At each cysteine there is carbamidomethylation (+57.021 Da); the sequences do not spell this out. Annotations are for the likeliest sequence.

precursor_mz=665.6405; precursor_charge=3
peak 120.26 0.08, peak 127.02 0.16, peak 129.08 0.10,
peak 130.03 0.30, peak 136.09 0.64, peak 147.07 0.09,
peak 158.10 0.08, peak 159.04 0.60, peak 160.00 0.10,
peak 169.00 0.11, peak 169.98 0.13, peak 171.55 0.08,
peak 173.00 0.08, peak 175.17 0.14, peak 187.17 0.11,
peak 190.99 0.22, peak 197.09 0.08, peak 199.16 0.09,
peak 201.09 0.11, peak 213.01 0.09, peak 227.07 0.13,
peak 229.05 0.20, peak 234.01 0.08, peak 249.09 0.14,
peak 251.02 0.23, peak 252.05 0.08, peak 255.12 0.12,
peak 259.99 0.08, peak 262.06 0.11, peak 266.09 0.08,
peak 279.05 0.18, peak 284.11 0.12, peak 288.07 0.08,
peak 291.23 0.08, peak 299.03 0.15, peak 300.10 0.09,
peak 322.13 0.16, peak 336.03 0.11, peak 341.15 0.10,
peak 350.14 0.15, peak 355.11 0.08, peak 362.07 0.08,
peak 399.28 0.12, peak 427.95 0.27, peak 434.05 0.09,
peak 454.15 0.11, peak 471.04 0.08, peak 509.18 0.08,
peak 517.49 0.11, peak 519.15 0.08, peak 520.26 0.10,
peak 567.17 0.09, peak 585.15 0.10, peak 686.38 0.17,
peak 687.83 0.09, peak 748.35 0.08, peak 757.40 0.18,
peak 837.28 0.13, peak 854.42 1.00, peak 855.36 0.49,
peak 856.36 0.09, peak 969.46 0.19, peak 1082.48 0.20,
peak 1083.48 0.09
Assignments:
175.17,y1
262.06,y2
399.28,y3
686.38,y5
757.40,y6
854.42,y7
427.95,y7++
1082.48,y9
173.00,b2
158.10,y1-NH3
969.46,y8 or y15++
136.09,immonium Y
159.04,immonium W
1083.48,y9 iso1
Peptide call: GDLDYYWLDPATWHSR - firm
PTMs: none
Chemical formula: C93H123N23O27
Share of listed intensity explained: 39%
Bonds covered: 8 of 15
From protein: Regulating synaptic membrane exocytosis protein 1 (Rims1, Q9JIR4)

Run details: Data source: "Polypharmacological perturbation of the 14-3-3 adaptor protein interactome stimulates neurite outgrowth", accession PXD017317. This sample is of Rattus norvegicus origin. The sample: material: cortical neuron lysate; time: 7 days in vitro; extract: GST-14-3-3 epsilon pull-down. Digested with trypsin. Spectra from Orbitrap Fusion. Expect fragment mass errors of up to 0.5 m/z.